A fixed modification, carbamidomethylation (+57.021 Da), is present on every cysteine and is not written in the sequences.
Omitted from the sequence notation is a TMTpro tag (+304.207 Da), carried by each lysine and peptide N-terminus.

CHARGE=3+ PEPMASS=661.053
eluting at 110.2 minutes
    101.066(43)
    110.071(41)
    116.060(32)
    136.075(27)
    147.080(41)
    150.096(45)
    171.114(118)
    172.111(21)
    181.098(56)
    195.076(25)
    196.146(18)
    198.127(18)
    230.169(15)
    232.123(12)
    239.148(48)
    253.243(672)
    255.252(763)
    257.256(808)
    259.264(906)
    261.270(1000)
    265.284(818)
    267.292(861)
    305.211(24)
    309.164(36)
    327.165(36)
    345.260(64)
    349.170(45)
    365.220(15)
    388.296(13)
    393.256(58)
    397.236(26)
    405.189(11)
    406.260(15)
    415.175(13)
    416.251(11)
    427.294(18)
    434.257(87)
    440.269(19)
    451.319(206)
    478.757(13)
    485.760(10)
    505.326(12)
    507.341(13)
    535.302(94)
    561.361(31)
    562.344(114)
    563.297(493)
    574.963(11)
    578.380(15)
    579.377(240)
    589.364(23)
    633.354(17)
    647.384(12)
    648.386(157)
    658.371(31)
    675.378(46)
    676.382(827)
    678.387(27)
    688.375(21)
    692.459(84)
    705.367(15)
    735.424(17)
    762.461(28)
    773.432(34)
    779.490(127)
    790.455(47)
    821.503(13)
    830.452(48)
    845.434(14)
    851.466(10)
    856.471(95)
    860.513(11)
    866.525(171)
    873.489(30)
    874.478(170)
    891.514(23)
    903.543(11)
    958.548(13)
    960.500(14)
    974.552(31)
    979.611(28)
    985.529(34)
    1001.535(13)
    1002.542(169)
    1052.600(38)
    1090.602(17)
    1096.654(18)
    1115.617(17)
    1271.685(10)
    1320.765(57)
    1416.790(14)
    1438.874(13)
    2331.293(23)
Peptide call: EELPTQISSLQK (very high)
Mods: only the fixed ones | Calculated monoisotopic mass: 1980.1389 Da | Intensity explained: 31% | Bonds covered: 11 of 11 | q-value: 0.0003 | Protein: Ras suppressor protein 1 (Rsu1, G3HN65) | Taxon: Cricetulus griseus | Precursor neutral mass: 1980.137 Da | Cleavage: one end was not made by the enzyme
Assigned peaks: [(305.211, "cleaved tag"), (327.165, "internal-PTQ"), (406.260, "a1"), (434.257, "b1"), (451.319, "y1"), (535.302, "a2"), (562.344, "y2-NH3"), (563.297, "b2"), (579.377, "y2"), (648.386, "a3"), (658.371, "b3-H2O"), (676.382, "b3"), (692.459, "y3"), (762.461, "y4-NH3"), (773.432, "b4"), (779.490, "y4"), (856.471, "b5-H2O"), (866.525, "y5"), (874.478, "b5"), (974.552, "a6"), (979.611, "y6"), (985.529, "b6-NH3"), (1002.542, "b6"), (1115.617, "b7"), (1271.685, "b9-H2O")]

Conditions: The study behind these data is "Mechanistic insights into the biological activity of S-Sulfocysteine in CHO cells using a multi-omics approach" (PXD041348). Species: Cricetulus griseus. The sample: run type: fraction series; strain: CHO-K1 GS; material: cells; extract: tryptic peptides, high pH reversed-phase fraction; fraction: fraction 3. Protein digestion was performed with trypsin. What were the spectra measured on? timsTOF Pro.